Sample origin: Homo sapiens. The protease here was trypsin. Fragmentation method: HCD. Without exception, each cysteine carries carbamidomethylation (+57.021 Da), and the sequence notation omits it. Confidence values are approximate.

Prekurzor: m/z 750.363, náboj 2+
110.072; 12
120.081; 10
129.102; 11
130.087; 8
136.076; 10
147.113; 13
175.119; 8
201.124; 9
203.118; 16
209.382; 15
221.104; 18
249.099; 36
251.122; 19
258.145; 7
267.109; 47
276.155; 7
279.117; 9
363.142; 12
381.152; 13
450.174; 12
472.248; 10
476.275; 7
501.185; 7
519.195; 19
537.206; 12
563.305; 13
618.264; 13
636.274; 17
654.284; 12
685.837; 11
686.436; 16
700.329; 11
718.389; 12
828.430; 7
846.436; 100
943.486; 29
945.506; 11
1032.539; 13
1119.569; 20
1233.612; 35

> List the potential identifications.
EHNSSVPWSSLEK (prob. 0.99)

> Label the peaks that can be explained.
mz,ion
147.113,y1
276.155,y2
476.275,y4
563.305,y5
846.436,y7
945.506,y8
1032.539,y9
1119.569,y10
1233.612,y11
685.837,y12(2+)
267.109,b2
381.152,b3
654.284,b6
129.102,y1-H2O
130.087,y1-NH3
258.145,y2-H2O
828.430,y7-H2O
249.099,b2-H2O
363.142,b3-H2O
450.174,b4-H2O
537.206,b5-H2O
636.274,b6-H2O
201.124,internal SL
700.329,internal PWSSLE
110.072,immonium H

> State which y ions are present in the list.
y1, y2, y4, y5, y7, y8, y9, y10, y11 and y12.

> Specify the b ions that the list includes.
b2, b3 and b6.

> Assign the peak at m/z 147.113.
The ion y1 gives the peak at m/z 147.113; it corresponds to the last residue (K), charge 1+.